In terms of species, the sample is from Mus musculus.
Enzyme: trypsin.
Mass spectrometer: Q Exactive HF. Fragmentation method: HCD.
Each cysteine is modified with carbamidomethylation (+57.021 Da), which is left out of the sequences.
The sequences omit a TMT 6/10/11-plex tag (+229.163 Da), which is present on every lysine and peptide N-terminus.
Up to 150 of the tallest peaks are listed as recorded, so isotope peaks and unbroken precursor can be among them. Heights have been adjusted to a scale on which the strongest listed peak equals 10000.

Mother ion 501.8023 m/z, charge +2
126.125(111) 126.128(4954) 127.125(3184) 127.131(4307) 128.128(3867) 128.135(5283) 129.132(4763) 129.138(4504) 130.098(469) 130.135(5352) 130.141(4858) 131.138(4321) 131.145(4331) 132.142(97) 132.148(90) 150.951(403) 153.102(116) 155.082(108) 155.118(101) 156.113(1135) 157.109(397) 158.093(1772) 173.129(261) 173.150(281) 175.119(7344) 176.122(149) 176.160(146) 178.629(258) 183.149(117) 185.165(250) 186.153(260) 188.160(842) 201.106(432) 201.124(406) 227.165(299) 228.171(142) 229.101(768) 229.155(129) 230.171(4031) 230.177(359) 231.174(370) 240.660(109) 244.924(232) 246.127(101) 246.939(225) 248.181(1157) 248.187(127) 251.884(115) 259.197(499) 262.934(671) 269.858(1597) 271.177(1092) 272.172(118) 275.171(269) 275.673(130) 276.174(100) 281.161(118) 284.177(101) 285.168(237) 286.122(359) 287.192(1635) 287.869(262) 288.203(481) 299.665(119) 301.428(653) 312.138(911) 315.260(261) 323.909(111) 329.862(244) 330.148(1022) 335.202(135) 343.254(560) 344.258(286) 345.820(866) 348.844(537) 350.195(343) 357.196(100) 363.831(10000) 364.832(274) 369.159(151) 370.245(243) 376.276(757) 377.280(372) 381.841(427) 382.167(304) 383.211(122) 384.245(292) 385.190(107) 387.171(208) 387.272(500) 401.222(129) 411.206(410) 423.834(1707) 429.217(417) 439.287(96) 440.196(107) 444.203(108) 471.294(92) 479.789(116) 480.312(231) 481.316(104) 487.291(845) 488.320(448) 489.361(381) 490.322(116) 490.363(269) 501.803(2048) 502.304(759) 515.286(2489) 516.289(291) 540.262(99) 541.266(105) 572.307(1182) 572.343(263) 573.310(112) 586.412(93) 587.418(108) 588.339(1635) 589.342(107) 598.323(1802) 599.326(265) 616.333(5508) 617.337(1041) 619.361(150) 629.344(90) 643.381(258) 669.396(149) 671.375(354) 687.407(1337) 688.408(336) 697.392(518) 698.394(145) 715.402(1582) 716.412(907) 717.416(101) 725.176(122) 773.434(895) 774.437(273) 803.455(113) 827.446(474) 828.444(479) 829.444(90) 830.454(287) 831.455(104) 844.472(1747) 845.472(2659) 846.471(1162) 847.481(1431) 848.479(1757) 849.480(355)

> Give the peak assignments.
y_1 175.119, b_4 616.333, reporter ion 130.135, reporter ion 128.135, reporter ion 126.128, reporter ion 130.141, reporter ion 129.132, reporter ion 129.138, reporter ion 131.145, reporter ion 131.138, reporter ion 127.131, cleaved tag 230.171, reporter ion 128.128, reporter ion 127.125, b_3 515.286, p²⁺ 501.803, b_4-H2O 598.323, y_1-NH3 158.093, b_1 287.192, a_4 588.339, b_5 715.402, a_5 687.407, y_2-NH3 271.177, b_4+i 617.337, int(PMT) 330.148, int(PMT-H2O) 312.138, a_3 487.291, p²⁺+i 502.304, b_5-H2O 697.392, y_3 387.272, a_1 259.197, y_2 288.203, y_4 488.320, int(PMTV) 429.217, y_1-H2O 157.109, cleaved tag+i 231.174, y_6-NH3²⁺ 350.195, a_5+i 688.408, b_2 384.245, b_3+i 516.289, b_4-H2O+i 599.326, y_3-NH3 370.245, y_5 619.361, y_1+i 176.122, b_5-H2O+i 698.394, reporter ion 126.125, a_4+i 589.342, reporter ion+i 132.142, y_4-NH3 471.294, reporter ion+i 132.148

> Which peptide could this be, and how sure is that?
GPMTVLR (high)

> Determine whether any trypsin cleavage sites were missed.
No, none.

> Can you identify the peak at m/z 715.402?
That peak, m/z 715.402, is b_5: the first 5 residues (GPMTV), charge 1+.